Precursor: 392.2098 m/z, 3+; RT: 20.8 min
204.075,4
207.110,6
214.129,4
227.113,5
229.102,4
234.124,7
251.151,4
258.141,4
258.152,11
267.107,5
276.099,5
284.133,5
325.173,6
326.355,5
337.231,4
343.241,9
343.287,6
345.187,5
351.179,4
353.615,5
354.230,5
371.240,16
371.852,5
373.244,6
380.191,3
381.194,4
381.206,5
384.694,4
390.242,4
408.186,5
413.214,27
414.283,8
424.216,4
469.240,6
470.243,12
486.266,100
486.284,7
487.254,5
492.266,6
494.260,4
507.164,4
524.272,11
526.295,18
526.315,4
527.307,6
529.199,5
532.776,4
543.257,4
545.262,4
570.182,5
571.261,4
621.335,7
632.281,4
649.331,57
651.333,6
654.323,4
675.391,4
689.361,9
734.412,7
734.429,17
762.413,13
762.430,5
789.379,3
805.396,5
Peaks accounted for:
b4 486.266
b5 649.331
y3 413.214
y4 526.295
b3 371.240
b6 762.413
y5 689.361
a3 343.241
a5 621.335
b4-NH3 469.240
y3 2+ 207.110
y5 2+ 345.187
internal HE 267.107
y2-H2O 258.141
internal YIHE 543.257
internal IH 251.151
internal IHE 380.191
Leading candidate: RTIDYIHEK (99%)
Chemical formula: C52H83N15O16
Monoisotopic mass: 1173.6142 Da
Explained intensity: 53%
Bonds covered: 4 of 8
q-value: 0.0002
Protein match: Orotidine 5'-phosphate decarboxylase (pyrF, A0ABY6I268)
Species: Candidatus Lokiarchaeum
Order taken from the database: R1-I3, H7-K9

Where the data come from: This sample is of Candidatus Lokiarchaeum ossiferum origin. Recorded for this sample: material: formaldehyde-crosslinked cell lysate; treatment: IgG beads (control); extract: immunoprecipitation, on-bead digest. Protein cleavage by trypsin. Spectra from timsTOF HT.